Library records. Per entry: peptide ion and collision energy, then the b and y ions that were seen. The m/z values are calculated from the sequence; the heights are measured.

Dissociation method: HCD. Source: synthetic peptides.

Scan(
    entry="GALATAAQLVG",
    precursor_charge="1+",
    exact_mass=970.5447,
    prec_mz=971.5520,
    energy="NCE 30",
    mz=np.array([242.15, 313.19, 414.23, 485.27, 556.31, 684.37, 797.45, 896.52]),
    intensity=np.array([61, 71, 40, 99, 100, 70, 86, 16]),
    annotation=["b3", "b4", "b5", "b6", "b7", "b8", "b9", "b10"]
)

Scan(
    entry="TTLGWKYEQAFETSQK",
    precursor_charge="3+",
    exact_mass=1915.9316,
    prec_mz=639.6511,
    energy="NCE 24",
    mz=np.array([147.11, 203.10, 275.17, 316.19, 362.20, 370.18, 373.21, 405.70, 463.25, 469.73, 490.25, 534.25, 554.28, 559.29, 589.80, 592.29, 679.83, 739.36, 772.87, 801.38, 810.40, 850.45, 857.93, 908.45, 938.46, 979.49, 1067.50, 1107.55, 1178.58, 1230.56]),
    intensity=np.array([13, 35, 2, 3, 4, 7, 2, 2, 12, 3, 2, 10, 10, 3, 3, 20, 10, 29, 16, 77, 20, 5, 100, 9, 5, 14, 32, 3, 3, 7]),
    annotation=["y1", "b2", "y2", "b3", "y3", "y6++", "b4", "y7++", "y4", "y8++", "b8++", "y9++", "b9++", "b5", "b10++", "y5", "y11++", "y6", "y12++", "y13++", "y7", "b7", "y14++", "y15++", "y8", "b8", "y9", "b9", "b10", "y10"]
)

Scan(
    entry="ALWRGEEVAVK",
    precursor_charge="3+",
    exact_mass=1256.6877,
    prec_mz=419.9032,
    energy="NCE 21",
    mz=np.array([147.11, 185.13, 317.22, 416.29, 444.25, 537.29, 593.83]),
    intensity=np.array([2, 7, 1, 1, 2, 100, 12]),
    annotation=["y1", "b2", "y3", "y4", "y8++", "y9++", "y10++"]
)

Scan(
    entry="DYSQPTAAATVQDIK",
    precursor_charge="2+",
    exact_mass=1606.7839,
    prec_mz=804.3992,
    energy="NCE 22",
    mz=np.array([147.11, 260.20, 279.10, 366.13, 375.22, 494.19, 503.28, 557.81, 591.24, 602.35, 621.84, 665.35, 692.29, 703.40, 763.33, 774.44, 834.36, 845.47, 905.40, 916.51, 1017.56, 1114.61, 1242.67, 1329.70, 1461.69]),
    intensity=np.array([2, 2, 24, 8, 2, 15, 4, 21, 2, 2, 7, 7, 1, 6, 4, 10, 3, 12, 2, 5, 4, 100, 1, 2, 1]),
    annotation=["y1", "y2", "b2", "b3", "y3", "b4", "y4", "y11++", "b5", "y5", "y12++", "y13++", "b6", "y6", "b7", "y7", "b8", "y8", "b9", "y9", "y10", "y11", "y12", "y13", "b14"]
)

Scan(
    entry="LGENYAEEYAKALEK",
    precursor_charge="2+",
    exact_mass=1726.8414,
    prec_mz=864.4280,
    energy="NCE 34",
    mz=np.array([147.11, 171.11, 276.16, 300.16, 389.24, 414.20, 460.28, 577.26, 588.37, 657.83, 659.41, 714.85, 822.47, 951.51, 1080.56, 1151.59, 1314.66, 1339.62, 1428.70]),
    intensity=np.array([58, 50, 38, 36, 28, 34, 75, 26, 57, 7, 40, 7, 47, 46, 66, 100, 26, 10, 7]),
    annotation=["y1", "b2", "y2", "b3", "y3", "b4", "y4", "b5", "y5", "y11++", "y6", "y12++", "y7", "y8", "y9", "y10", "y11", "b12", "y12"]
)

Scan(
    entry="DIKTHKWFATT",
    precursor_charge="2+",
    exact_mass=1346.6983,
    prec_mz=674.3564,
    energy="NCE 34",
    mz=np.array([120.07, 221.11, 229.12, 292.15, 357.21, 362.21, 377.20, 439.22, 445.73, 455.25, 458.26, 496.25, 528.78, 560.30, 564.30, 595.32, 614.83, 616.84, 625.30, 723.41, 753.39, 890.45, 909.49, 991.50, 1056.56, 1119.59, 1127.60, 1228.65]),
    intensity=np.array([51, 100, 25, 5, 11, 3, 3, 6, 5, 19, 36, 6, 30, 47, 61, 32, 54, 25, 12, 29, 37, 27, 18, 29, 14, 11, 17, 3]),
    annotation=["y1", "y2", "b2", "y3", "b3", "b6++", "y6++", "y4", "y7++", "b7++", "b4", "y8++", "b8++", "y9++", "b9++", "b5", "b10++", "y10++", "y5", "b6", "y6", "y7", "b7", "y8", "b8", "y9", "b9", "b10"]
)

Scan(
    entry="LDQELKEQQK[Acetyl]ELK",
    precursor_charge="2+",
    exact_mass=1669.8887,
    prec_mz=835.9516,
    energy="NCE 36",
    mz=np.array([147.11, 229.12, 260.20, 357.18, 389.24, 486.22, 536.80, 559.34, 593.35, 599.30, 687.40, 779.41, 815.46, 856.44, 944.50, 1072.60, 1112.56, 1185.68, 1314.73]),
    intensity=np.array([55, 28, 56, 66, 10, 74, 7, 40, 11, 8, 22, 11, 38, 22, 100, 97, 10, 45, 10]),
    annotation=["y1", "b2", "y2", "b3", "y3", "b4", "y8++", "y4", "y9++", "b5", "y5", "y12++", "y6", "b7", "y7", "y8", "b9", "y9", "y10"]
)

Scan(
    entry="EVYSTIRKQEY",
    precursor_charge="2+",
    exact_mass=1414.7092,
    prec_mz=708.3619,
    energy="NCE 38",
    mz=np.array([182.08, 229.12, 311.12, 392.18, 439.18, 469.26, 512.77, 553.30, 567.28, 594.31, 617.82, 643.84, 723.38, 836.46, 937.51, 977.54, 1024.54, 1105.60, 1187.61, 1286.67]),
    intensity=np.array([18, 52, 1, 3, 2, 4, 18, 4, 11, 16, 5, 3, 20, 24, 35, 8, 100, 2, 82, 2]),
    annotation=["y1", "b2", "y2", "b3", "y3", "y7++", "y8++", "b9++", "y4", "y9++", "b10++", "y10++", "y5", "y6", "y7", "b8", "y8", "b9", "y9", "y10"]
)

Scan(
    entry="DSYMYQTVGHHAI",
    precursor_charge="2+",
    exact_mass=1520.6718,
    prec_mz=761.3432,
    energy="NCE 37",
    mz=np.array([132.10, 203.07, 340.20, 366.13, 477.26, 497.17, 513.26, 534.28, 633.35, 660.31, 734.39, 862.45, 1025.52, 1156.56]),
    intensity=np.array([14, 32, 98, 100, 39, 20, 14, 52, 25, 14, 57, 18, 57, 14]),
    annotation=["y1", "b2", "y3", "b3", "y4", "b4", "y9++", "y5", "y6", "y11++", "y7", "y8", "y9", "y10"]
)

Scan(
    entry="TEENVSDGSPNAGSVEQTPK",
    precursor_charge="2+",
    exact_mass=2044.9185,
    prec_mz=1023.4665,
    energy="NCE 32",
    mz=np.array([231.10, 244.17, 345.21, 360.14, 473.27, 474.18, 564.29, 573.25, 602.31, 660.28, 701.38, 788.41, 832.33, 845.44, 916.47, 919.36, 1030.52, 1127.57, 1214.60, 1271.62, 1386.65, 1473.68, 1572.75]),
    intensity=np.array([23, 24, 11, 14, 5, 25, 4, 23, 17, 5, 4, 6, 3, 18, 15, 5, 7, 100, 13, 32, 19, 59, 6]),
    annotation=["b2", "y2", "y3", "b3", "y4", "b4", "y11++", "b5", "y5", "b6", "y6", "y7", "b8", "y8", "y9", "b9", "y10", "y11", "y12", "y13", "y14", "y15", "y16"]
)